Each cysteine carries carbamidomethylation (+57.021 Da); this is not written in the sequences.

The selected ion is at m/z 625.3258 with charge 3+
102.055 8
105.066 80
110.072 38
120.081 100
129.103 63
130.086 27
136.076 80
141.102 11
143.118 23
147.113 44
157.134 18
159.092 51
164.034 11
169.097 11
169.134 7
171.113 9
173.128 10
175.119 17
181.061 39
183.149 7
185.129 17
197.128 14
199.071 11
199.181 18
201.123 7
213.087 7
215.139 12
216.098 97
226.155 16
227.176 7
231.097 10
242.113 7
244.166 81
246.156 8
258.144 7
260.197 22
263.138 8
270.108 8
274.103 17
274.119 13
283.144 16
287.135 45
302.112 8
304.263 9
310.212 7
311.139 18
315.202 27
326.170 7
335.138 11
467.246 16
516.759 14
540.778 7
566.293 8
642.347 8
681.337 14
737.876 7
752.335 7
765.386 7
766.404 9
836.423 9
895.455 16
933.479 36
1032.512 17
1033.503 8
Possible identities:
1. SQALLTEVHEAANSYLK: near certain, 99%
Modified residues: none | Formula: C82H132N22O28 | Precursor mass error: -1.4 ppm | Share of listed intensity explained: 38% | Bond coverage: 10 of 16 | Protein: ATP synthase subunit d, mitochondrial (A0A1I8H8U1) | Protein's organism: Macrostomum lignano
Fragment assignments:
147.113	y1+
260.197	y2+
766.404	y7+
895.455	y8+
1032.512	y9+
516.759	y9++
566.293	y10++
681.337	y12++
737.876	y13++
216.098	b2+
287.135	b3+
129.103	y1-H2O+
130.086	y1-NH3+
199.071	b2-NH3+
270.108	b3-NH3+
102.055	imm. E
110.072	imm. H
136.076	imm. Y

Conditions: Derived from Macrostomum lignano. Recorded for this sample: strain: DV1. Proteolysis: trypsin. Acquisition: HCD on Q Exactive.